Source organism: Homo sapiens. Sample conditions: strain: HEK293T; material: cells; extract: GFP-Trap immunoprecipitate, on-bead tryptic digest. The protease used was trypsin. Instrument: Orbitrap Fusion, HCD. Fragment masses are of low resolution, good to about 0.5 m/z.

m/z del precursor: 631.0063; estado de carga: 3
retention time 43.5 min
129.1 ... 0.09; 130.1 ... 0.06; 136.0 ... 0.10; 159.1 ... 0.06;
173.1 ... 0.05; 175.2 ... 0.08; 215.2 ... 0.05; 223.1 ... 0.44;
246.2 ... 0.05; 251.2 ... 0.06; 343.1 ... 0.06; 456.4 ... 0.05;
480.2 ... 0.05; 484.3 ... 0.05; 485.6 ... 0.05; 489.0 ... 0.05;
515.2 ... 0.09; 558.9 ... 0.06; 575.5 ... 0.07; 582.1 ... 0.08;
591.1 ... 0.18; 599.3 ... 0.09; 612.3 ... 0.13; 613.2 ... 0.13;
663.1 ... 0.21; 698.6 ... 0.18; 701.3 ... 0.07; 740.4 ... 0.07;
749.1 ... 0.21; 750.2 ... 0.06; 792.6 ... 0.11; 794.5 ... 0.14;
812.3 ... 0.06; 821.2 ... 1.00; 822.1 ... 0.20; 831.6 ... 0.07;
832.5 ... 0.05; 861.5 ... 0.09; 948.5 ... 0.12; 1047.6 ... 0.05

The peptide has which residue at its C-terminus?
Residue: arginine (R).

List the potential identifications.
{"SYGSTASVRAPLGAGVIER": "near certain"}

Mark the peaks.
136.0 immonium Y, 175.2 y1, 223.1 a2, 251.2 b2, 456.4 y9++, 663.1 y13++, 698.6 y14++, 701.3 y7, 749.1 y15++, 792.6 y16++, 794.5 b17++, 821.2 y17++